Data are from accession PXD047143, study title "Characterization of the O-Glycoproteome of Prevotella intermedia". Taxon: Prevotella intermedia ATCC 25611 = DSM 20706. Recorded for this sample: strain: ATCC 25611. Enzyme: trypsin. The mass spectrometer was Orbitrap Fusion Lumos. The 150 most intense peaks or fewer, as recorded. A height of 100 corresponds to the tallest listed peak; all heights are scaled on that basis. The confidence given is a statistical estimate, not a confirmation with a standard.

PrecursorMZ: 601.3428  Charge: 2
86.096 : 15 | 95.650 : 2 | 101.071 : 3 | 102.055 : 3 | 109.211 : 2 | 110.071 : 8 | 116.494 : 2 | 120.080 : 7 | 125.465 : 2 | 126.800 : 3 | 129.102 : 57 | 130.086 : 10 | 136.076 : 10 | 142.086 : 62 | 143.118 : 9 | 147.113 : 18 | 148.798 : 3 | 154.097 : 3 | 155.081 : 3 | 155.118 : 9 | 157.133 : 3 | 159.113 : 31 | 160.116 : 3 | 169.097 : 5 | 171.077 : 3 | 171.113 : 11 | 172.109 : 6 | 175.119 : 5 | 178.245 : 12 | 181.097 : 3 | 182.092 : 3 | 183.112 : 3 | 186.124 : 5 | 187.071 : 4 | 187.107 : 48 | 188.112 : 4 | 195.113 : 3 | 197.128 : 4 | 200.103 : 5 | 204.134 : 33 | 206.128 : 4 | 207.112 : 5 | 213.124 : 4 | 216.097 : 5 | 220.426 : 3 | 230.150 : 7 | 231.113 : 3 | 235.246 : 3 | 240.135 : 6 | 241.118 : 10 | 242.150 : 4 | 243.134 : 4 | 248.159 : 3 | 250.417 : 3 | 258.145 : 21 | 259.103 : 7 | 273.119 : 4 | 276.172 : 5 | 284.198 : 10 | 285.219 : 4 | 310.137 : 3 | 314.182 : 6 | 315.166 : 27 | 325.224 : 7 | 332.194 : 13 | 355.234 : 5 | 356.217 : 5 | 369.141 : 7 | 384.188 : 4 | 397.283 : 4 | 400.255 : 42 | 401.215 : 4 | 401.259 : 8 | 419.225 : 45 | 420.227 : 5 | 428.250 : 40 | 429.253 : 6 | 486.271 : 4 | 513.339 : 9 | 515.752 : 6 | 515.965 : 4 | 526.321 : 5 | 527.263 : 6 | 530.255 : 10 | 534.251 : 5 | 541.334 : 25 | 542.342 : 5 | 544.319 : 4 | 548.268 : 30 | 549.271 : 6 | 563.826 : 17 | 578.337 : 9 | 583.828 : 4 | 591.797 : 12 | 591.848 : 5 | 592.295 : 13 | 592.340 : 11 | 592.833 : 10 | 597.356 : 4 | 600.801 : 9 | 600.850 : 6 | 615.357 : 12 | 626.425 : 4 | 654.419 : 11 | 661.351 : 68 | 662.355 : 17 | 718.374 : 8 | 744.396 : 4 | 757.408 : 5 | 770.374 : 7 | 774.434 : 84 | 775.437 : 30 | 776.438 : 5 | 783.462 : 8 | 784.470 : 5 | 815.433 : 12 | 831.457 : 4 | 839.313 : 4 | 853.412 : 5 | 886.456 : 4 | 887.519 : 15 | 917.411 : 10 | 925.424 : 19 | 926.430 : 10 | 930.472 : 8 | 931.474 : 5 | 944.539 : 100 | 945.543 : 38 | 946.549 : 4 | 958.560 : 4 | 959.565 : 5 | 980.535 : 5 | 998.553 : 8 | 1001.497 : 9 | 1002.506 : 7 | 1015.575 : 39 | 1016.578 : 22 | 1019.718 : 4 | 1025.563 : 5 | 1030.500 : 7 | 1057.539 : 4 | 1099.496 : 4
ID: K[+58.0055]AGIILESQGK (0.70); something else (0.30)
Ion assignments:
Imm-L/I: 86.10
Imm-Q: 101.07
Imm-E: 102.06
y1-H2O: 129.10
y1-NH3: 130.09
int GI-CO: 143.12
y1: 147.11
a1: 159.11
a1+i: 160.12
int GI: 171.11
y2-H2O: 186.12
y2-NH3: 187.11
y2-NH3+i: 188.11
y2: 204.13
int SQ: 216.10
a2: 230.15
b2-H2O: 240.14
b2-NH3: 241.12
int AGI: 242.15
int LE: 243.13
b2: 258.15
int SQG: 273.12
int GII: 284.20
y3-H2O: 314.18
b3: 315.17
y3: 332.19
int AGII: 355.23
int ILE: 356.22
int GIIL: 397.28
a4: 400.26
y4-H2O: 401.22
a4+i: 401.26
y4: 419.23
y4+i: 420.23
b4: 428.25
b4+i: 429.25
a5: 513.34
y5-H2O: 530.26
b5: 541.33
b5+i: 542.34
y5: 548.27
y5+i: 549.27
precursor-H2O^2: 592.34
precursor-NH3^2: 592.83
a6: 626.43
b6: 654.42
y6: 661.35
y6+i: 662.36
y7-NH3: 757.41
y7: 774.43
y7+i: 775.44
y7+2i: 776.44
b7: 783.46
b7+i: 784.47
y8: 887.52
y9: 944.54
y9+i: 945.54
y9+2i: 946.55
b9-H2O: 980.54
b9: 998.55
y10: 1015.58
y10+i: 1016.58